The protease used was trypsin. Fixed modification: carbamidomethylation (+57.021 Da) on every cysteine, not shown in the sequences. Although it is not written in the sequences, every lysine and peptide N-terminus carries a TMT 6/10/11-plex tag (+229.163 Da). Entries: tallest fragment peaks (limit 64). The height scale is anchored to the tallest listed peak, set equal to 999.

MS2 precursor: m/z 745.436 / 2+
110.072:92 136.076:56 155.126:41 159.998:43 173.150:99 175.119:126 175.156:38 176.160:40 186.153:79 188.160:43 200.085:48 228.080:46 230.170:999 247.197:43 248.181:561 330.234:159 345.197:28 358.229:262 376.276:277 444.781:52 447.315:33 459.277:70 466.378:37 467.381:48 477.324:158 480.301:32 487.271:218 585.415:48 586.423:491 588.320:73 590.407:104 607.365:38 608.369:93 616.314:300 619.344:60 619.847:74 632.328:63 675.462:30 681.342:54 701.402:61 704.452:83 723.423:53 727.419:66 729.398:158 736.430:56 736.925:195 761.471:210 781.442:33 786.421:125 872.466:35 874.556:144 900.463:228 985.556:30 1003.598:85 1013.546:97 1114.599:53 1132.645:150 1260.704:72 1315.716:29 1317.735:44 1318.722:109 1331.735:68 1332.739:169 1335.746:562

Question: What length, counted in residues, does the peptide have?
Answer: Residues: 9.

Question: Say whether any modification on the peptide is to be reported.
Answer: No modifications to list.

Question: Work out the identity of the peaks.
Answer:
* 230.170 = tag ion
* 616.314 = b3
* 376.276 = y1
* 358.229 = b1
* 900.463 = b6
* 487.271 = b2
* 761.471 = y5
* 736.925 = prec-17(2+)
* 330.234 = a1
* 729.398 = b4
* 477.324 = y2
* 1132.645 = y8
* 874.556 = y6
* 786.421 = b5
* 590.407 = y3
* 1013.546 = b7
* 1003.598 = y7
* 704.452 = y4
* 588.320 = a3
* 459.277 = a2
* 701.402 = a4
* 736.430 = prec-18(2+)
* 1114.599 = b8
* 872.466 = a6
* 985.556 = a7

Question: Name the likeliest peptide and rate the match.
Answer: QEELGNLTK (high)